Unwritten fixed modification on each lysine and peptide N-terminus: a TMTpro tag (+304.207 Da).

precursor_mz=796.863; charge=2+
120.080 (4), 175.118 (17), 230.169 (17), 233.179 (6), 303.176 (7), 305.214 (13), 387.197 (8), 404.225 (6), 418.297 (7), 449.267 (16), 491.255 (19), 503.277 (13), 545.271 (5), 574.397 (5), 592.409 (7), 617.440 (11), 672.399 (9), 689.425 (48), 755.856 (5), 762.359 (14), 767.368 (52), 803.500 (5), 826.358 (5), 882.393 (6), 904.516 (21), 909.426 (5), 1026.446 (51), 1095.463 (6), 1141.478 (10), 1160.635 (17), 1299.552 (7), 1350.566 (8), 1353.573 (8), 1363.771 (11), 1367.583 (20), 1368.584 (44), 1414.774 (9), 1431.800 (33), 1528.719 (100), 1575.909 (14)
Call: M[+15.9949]DGSDFESTGAR
P(correct): 0.99
Alternatives: -
PTMs: oxidation on M1; Molecular formula: C58[13C]7H102N16[15N]2O26S; Theoretical neutral mass: 1591.7109 Da; Bonds covered: 8 of 11; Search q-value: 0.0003; Protein match: Inhibitor of growth protein 5 (Ing5, Q9D8Y8); Protein positions: 115-126; Organism: Mus musculus; Precursor neutral mass: 1591.711 Da; Order not shown by the fragments: G3-S4, F6-E7, G10-A11
What each peak is:
767.37  y7
1026.45  y10
491.26  y5
175.12  y1
762.36  b5-CH4SO
305.21  whole tag
503.28  b2-CH4SO
1141.48  y11
387.20  y4-NH3
303.18  y3
882.39  y8
404.23  y4
826.36  b5
909.43  b6-CH4SO
120.08  Imm-F

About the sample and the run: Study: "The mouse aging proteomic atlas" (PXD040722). Origin (species): Mus musculus. Experimental condition: strain: C57BL/6J; genotype: wild type; mixed in run: ages 6, 15, 24 and 30 months. Protease used: trypsin. Acquired on Orbitrap Fusion Lumos.